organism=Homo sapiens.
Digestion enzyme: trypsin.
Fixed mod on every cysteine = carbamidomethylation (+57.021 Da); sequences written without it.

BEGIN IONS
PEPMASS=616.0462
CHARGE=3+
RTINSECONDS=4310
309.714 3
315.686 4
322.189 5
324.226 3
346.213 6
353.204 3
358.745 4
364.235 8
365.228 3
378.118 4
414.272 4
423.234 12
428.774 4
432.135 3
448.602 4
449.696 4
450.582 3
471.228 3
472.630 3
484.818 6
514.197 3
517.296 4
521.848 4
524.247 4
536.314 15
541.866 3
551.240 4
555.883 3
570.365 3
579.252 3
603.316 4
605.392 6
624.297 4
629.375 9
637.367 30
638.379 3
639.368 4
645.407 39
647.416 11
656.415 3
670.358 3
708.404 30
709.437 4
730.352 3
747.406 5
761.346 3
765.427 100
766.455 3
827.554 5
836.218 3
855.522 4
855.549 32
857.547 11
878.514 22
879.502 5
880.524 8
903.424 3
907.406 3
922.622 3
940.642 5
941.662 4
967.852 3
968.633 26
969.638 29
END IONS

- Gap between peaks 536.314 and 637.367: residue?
  The residue matching the gap of 101.053 is threonine (T), residue mass 101.048.

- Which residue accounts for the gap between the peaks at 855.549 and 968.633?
  Spacing 113.084 -> leucine or isoleucine (L/I), residue mass 113.084.

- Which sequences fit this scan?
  {"LLHPALPLLLGATLTFR": 0.99}

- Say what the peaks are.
  322.189	y2
324.226	internal LPL
364.235	b3
423.234	y3
484.818	b9^2
536.314	y4
605.392	b12^2
637.367	y5
645.407	b6
708.404	y6
747.406	y7-H2O
765.427	y7
827.554	a8
855.549	b8
878.514	y8
940.642	a9
968.633	b9
969.638	b9 iso1